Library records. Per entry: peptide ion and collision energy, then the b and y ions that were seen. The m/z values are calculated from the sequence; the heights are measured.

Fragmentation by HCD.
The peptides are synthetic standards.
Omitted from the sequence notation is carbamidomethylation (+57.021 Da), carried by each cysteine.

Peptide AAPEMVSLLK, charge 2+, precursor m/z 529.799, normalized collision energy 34
  143.081:8 <b2>
  147.113:13 <y1>
  260.197:8 <y2>
  373.281:3 <y3>
  458.762:100 <y8++>
  460.313:10 <y4>
  559.381:10 <y5>
  690.422:36 <y6>
  819.464:34 <y7>
  916.517:18 <y8>

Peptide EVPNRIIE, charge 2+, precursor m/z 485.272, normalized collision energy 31
  148.060:12 <y1>
  229.118:8 <b2>
  261.145:4 <y2>
  371.216:46 <y6++>
  530.330:4 <y4>
  596.315:1 <b5>
  644.373:18 <y5>
  709.399:2 <b6>
  741.425:100 <y6>
  822.483:1 <b7>

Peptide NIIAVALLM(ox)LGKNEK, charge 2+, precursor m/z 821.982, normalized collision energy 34
  147.113:7 <y1>
  228.134:100 <b2>
  276.155:3 <y2>
  341.218:56 <b3>
  390.198:10 <y3>
  412.255:45 <b4>
  474.763:1 <y8++>
  511.324:13 <b5>
  518.293:8 <y4>
  531.305:1 <y9++>
  566.823:3 <y10++>
  575.315:24 <y5>
  582.361:12 <b6>
  616.358:6 <y11++>
  651.876:6 <y12++>
  688.399:18 <y6>
  695.445:5 <b7>
  708.418:13 <y13++>
  764.960:2 <y14++>
  808.529:2 <b8>
  835.434:17 <y7>
  948.518:21 <y8>
  955.565:1 <b9>
  1061.602:17 <y9>
  1068.649:27 <b10>
  1132.639:33 <y10>
  1231.708:18 <y11>
  1302.745:26 <y12>
  1415.829:13 <y13>

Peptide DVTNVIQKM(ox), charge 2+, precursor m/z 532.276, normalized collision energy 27
  166.053:79 <y1>
  215.103:48 <b2>
  294.148:58 <y2>
  316.150:17 <b3>
  422.207:40 <y3>
  425.229:28 <y7++>
  430.193:23 <b4>
  529.262:42 <b5>
  535.291:100 <y4>
  634.359:38 <y5>
  642.346:8 <b6>
  748.402:35 <y6>
  770.404:5 <b7>
  849.450:53 <y7>

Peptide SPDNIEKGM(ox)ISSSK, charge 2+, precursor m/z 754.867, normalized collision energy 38
  147.113:56 <y1>
  185.092:54 <b2>
  234.145:69 <y2>
  300.119:64 <b3>
  321.177:55 <y3>
  408.209:92 <y4>
  414.162:100 <b4>
  521.293:27 <y5>
  527.246:34 <b5>
  605.311:13 <y11++>
  656.289:14 <b6>
  662.824:4 <y12++>
  668.328:6 <y6>
  711.351:9 <y13++>
  725.350:35 <y7>
  784.384:5 <b7>
  841.405:8 <b8>
  853.445:26 <y8>
  982.487:28 <y9>
  988.440:6 <b9>
  1095.571:9 <y10>
  1209.614:4 <y11>
  1324.641:5 <y12>